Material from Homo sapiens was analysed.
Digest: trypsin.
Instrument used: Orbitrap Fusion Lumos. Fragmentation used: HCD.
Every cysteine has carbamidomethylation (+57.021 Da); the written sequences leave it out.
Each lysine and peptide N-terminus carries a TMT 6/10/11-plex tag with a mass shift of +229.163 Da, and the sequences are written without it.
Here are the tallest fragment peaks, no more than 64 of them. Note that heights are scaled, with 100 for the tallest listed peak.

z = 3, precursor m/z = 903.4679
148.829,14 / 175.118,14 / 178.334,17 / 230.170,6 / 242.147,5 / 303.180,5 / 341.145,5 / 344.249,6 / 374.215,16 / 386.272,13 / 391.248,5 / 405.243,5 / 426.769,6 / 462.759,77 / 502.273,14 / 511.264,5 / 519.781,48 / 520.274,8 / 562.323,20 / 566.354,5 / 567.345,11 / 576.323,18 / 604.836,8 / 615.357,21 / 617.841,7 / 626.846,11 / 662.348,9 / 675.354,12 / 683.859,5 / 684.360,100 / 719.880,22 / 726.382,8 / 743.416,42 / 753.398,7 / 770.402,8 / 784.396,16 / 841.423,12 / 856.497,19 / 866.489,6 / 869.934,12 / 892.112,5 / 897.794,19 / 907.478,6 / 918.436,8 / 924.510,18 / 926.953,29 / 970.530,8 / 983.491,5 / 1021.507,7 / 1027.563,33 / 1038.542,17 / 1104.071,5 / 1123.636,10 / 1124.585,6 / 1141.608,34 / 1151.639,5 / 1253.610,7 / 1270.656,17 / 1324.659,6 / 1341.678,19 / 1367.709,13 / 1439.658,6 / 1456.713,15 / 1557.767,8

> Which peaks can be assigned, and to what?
[(175.118, "y1 +R"), (303.180, "y2 +Q"), (374.215, "y3 +A"), (502.273, "y4 +Q"), (615.357, "y5 +L"), (743.416, "y6 +Q"), (856.497, "y7 +I"), (970.530, "y8 +N"), (1027.563, "y9 +G"), (1141.608, "y10 +N"), (1270.656, "y11 +E"), (1341.678, "y12 +A"), (1456.713, "y13 +D"), (1557.767, "y14 +T"), (386.272, "b1 +R"), (405.243, "b5++"), (924.510, "b6 +D"), (462.759, "b6++"), (1038.542, "b7 +N"), (519.781, "b7++"), (1151.639, "b8 +L"), (576.323, "b8++"), (626.846, "b9++ +T"), (1367.709, "b10 +D"), (684.360, "b10++"), (719.880, "b11++ +A"), (784.396, "b12++ +E"), (841.423, "b13++ +N"), (869.934, "b14++ +G"), (926.953, "b15++ +N"), (983.491, "b16++ +I"), (1104.071, "b18++ +QL"), (726.382, "y6-NH3"), (1124.585, "y10-NH3"), (1253.610, "y11-NH3"), (1324.659, "y12-NH3"), (662.348, "y12-H2O++"), (566.354, "b3-H2O"), (567.345, "b3-NH3"), (907.478, "b6-NH3"), (511.264, "b7-NH3++"), (617.841, "b9-H2O++"), (675.354, "b10-H2O++"), (918.436, "b15-NH3++"), (1123.636, "a8"), (897.794, "prec-NH3+++"), (341.145, "internal-PQD"), (230.170, "intact tag")]

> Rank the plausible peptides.
  RPTPQDNLTDAENGNIQLQAQR (0.99)

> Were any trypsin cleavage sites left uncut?
No site was missed.

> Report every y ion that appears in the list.
y1, y2, y3, y4, y5, y6, y7, y8, y9, y10, y11, y12, y13 and y14.